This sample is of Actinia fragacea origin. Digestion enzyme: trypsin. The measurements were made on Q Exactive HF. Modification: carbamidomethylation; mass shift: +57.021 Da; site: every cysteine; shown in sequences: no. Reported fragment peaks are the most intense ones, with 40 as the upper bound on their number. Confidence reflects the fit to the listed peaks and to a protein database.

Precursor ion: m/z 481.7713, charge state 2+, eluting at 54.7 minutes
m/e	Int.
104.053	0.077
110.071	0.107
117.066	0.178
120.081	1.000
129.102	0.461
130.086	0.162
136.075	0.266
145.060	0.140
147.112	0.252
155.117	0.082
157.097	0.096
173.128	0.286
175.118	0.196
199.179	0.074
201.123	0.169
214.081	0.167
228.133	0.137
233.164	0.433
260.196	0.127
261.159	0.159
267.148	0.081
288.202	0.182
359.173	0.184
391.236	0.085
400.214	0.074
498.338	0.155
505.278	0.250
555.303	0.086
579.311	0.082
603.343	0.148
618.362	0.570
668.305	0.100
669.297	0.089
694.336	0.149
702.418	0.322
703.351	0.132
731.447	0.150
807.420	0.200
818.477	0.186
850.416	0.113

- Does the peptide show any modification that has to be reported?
  No, none.

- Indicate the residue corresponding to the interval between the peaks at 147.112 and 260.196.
  For a gap of 113.084, the match is leucine or isoleucine (L/I), with residue mass 113.084.

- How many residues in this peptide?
  The peptide has 9 residues.

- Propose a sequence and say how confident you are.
  GSSLLNMLK (0.99)

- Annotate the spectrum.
  104.053 Imm-M | 117.066 a2 | 129.102 y1-18 | 130.086 y1-17 | 145.060 b2 | 147.112 y1 | 214.081 b3-18 | 260.196 y2 | 359.173 internal LNM | 391.236 y3 | 505.278 y4 | 618.362 y5 | 731.447 y6 | 818.477 y7

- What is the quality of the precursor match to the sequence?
  Theory gives m/z 481.7706; the error is then +1.4 ppm.

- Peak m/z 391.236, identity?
  It is y3 at m/z 391.236: the last 3 residues (MLK), charge 1+.

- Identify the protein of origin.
  glutamyl aminopeptidase (LOC116299877, A0A6P8I8R5, Actinia tenebrosa), residues 510 to 518.

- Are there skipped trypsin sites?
  The peptide contains none.